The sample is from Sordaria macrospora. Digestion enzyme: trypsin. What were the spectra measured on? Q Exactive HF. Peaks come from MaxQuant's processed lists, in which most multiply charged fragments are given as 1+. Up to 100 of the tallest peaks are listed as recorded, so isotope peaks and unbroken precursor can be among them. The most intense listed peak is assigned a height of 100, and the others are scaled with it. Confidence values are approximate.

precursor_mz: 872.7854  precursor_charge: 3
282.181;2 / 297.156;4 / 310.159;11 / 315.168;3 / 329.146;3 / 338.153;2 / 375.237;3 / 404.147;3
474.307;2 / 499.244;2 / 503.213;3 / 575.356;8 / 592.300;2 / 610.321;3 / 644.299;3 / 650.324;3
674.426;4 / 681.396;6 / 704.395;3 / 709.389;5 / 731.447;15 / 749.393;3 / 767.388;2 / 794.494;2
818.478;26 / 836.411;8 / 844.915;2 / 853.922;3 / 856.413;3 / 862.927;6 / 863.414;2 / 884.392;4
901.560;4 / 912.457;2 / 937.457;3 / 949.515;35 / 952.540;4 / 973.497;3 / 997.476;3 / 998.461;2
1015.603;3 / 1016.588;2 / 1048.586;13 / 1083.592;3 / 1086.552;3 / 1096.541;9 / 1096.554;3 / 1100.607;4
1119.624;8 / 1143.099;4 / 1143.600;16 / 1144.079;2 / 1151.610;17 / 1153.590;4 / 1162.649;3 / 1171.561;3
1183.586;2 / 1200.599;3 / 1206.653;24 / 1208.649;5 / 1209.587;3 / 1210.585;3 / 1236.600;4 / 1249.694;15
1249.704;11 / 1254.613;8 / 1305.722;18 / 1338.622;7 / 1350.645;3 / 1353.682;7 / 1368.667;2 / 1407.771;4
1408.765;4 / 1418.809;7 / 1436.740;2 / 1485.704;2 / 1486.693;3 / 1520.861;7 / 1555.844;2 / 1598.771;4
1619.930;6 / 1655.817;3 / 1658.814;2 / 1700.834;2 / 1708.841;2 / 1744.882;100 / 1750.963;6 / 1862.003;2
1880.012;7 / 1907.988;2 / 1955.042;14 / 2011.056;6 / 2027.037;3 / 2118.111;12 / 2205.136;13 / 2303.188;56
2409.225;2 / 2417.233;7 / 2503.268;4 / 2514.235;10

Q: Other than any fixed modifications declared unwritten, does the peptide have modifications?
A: The answer is no.

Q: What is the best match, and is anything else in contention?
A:
1) LSNPSYGDLNHLVSAVMSGVTVSLR, probability 99%

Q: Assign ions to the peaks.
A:
* 297.156 = b3-H2O
* 315.168 = b3
* 375.237 = y3
* 474.307 = y4
* 575.356 = y5
* 644.299 = b6-H2O
* 674.426 = y6
* 731.447 = y7
* 818.478 = y8
* 949.515 = y9
* 1048.586 = y10
* 1119.624 = y11
* 1143.099 = y22-NH3^2
* 1151.610 = y22^2
* 1206.653 = y12
* 1305.722 = y13
* 1418.809 = y14
* 1880.012 = y18-H2O
* 1955.042 = y19
* 2118.111 = y20
* 2205.136 = y21
* 2503.268 = y24